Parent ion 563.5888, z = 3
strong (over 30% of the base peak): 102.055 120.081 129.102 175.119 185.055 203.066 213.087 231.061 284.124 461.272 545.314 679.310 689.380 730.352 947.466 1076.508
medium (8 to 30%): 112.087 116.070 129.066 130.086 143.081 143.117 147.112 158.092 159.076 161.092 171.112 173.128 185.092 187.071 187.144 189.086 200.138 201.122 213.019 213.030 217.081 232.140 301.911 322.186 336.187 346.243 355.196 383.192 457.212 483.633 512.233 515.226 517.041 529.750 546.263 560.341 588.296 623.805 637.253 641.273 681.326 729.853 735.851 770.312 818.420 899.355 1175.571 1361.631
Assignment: DDPDAVEEEEVDAKK 99%
Modifications: none; Elemental formula: C69H109N17O32; Calculated mass: 1687.7425 Da; Error: +1.3 ppm; Explained intensity: 47%; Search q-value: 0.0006; Organism: Stylophora pistillata; Termini: one end was not made by the enzyme
Peak identities:
129.102	y1-H2O
203.066	a2
284.124	int(PDA)
231.061	b2
461.272	y4
102.055	immonium E
1076.508	y9
730.352	y13^2 M+1
689.380	y6
947.466	y8
346.243	y3
729.853	y13^2
383.192	int(PDAV)
560.341	y5
147.112	y1
818.420	y7
641.273	int(PDAVEE)
512.233	int(PDAVE)
681.326	y12^2
623.805	y11^2
130.086	y1-NH3
1175.571	y10
1361.631	y12
588.296	y10^2
529.750	y9-H2O^2
336.187	y6-H2O^2

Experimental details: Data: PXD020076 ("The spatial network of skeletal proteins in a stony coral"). Organism: Stylophora pistillata. Experimental condition: material: skeleton (cleaned skeletal powder); treatment: BS3 cross-linking; extract: EDTA-insoluble skeletal organic matrix. Digestion: trypsin. These spectra were measured on Q Exactive HF.